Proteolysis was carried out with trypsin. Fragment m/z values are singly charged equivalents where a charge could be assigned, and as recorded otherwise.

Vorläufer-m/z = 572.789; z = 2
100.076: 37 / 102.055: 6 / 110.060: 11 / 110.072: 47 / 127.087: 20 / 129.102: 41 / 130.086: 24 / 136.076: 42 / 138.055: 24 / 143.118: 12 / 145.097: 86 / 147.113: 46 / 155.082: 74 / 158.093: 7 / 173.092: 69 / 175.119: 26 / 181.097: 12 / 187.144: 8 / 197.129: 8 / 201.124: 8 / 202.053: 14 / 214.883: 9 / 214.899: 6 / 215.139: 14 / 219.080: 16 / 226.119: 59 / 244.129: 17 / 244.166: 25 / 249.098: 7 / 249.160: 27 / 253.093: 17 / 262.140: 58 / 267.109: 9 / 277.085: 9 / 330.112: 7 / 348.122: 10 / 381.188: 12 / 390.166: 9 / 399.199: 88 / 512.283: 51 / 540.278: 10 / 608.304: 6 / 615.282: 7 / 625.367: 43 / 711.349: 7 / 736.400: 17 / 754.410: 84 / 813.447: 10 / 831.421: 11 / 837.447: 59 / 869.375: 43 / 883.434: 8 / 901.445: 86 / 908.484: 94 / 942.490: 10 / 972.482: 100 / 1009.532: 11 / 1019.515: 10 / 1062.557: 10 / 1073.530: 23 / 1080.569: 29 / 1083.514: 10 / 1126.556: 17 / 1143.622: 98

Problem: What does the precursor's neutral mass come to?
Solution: Evaluating 2 × (m/z − 1.00728) gives 1143.563 Da.

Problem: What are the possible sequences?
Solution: ATAM(+15.99)ELLHDK, 0.99

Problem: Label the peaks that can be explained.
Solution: 102.055 = E immonium; 110.072 = H immonium; 129.102 = y1-18; 130.086 = y1-17; 145.097 = a2; 147.113 = y1; 155.082 = b2-18; 173.092 = b2; 219.080 = internal AM(+15.99); 226.119 = b3-18; 244.129 = b3; 253.093 = internal HD; 262.140 = y2; 277.085 = internal M(+15.99)E; 330.112 = internal AM(+15.99)E-18; 348.122 = internal AM(+15.99)E; 381.188 = y3-18; 399.199 = y3; 512.283 = y4; 615.282 = b6-18; 625.367 = y5; 736.400 = y6-18; 754.410 = y6; 837.447 = y7-64; 883.434 = b8; 901.445 = y7; 908.484 = y8-64; 972.482 = y8; 1009.532 = y9-64; 1073.530 = y9